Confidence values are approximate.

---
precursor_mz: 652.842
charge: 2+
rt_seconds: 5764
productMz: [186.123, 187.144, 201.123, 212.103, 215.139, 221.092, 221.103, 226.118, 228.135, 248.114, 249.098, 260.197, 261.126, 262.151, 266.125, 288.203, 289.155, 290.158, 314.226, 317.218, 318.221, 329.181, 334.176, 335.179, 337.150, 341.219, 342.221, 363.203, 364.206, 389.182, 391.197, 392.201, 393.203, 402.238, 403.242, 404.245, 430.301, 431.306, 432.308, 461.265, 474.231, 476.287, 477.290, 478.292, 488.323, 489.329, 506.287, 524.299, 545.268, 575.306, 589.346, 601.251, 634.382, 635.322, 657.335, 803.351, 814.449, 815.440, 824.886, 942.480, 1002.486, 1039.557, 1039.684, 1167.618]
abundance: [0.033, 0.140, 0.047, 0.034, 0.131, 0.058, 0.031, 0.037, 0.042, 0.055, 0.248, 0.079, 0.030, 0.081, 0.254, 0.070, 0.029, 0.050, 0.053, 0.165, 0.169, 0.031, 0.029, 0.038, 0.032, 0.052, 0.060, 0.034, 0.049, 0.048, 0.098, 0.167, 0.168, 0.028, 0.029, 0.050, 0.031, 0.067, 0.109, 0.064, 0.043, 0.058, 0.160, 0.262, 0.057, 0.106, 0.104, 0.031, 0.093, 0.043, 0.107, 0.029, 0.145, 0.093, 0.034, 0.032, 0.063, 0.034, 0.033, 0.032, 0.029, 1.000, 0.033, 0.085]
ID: HQPQYYLSLR (prob. 0.99)
Modifications: none
Calculated monoisotopic mass: 1303.6673 Da
Bonds covered: 5 of 9
Protein: Aminotransferase, class V (CT0070, Q8KG98)
Taxon: Chlorobaculum tepidum
Precursor neutral mass: 1303.669 Da
Order not fixed by the main ion series: P3-Q4, L7-S8, L9-R10
Ion assignments: y2 = 288.203; y4 = 488.323; y6 = 814.449; y8 = 1039.557; y9 = 1167.618; b2 = 266.125; y9-H2O++ = 575.306; b2-H2O = 248.114; b2-NH3 = 249.098; a3 = 335.179; int PQY = 389.182

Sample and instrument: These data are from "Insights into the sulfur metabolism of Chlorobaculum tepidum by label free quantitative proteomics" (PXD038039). The sample was obtained from Chlorobaculum tepidum TLS. Sample conditions: material: whole cell lysate; time: 40 hours post incubation. Protein digestion was performed with trypsin. Fragmentation was carried out by HCD.